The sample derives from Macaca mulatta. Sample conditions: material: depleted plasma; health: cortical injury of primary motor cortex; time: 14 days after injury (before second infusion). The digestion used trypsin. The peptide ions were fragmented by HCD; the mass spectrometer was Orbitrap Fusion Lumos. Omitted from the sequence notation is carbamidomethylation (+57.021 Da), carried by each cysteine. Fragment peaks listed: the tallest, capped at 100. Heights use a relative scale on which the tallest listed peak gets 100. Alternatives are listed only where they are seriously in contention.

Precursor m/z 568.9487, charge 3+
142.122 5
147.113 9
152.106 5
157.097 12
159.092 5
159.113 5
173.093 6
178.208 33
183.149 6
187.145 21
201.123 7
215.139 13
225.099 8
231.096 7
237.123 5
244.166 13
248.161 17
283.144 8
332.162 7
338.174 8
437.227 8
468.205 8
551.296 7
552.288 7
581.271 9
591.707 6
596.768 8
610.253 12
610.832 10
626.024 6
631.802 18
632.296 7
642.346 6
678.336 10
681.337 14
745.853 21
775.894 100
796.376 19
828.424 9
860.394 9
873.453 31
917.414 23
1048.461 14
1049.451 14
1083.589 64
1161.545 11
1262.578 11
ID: ITEVTLMGHLSCDTK - 99%
Formula: C71H121N19O25S2
Precursor error: +1.2 ppm
Bonds covered: 11 of 14
Neutral mass: 1703.824 Da
Peak identities:
147.11 → y1
173.09 → y3-H2O^2
187.15 → a2
215.14 → b2
248.16 → y2
581.27 → y10^2
610.25 → y5
631.80 → y11^2
681.34 → y12^2
745.85 → y13^2
796.38 → y14^2
860.39 → y7
917.41 → y8
1048.46 → y9
1161.55 → y10
1262.58 → y11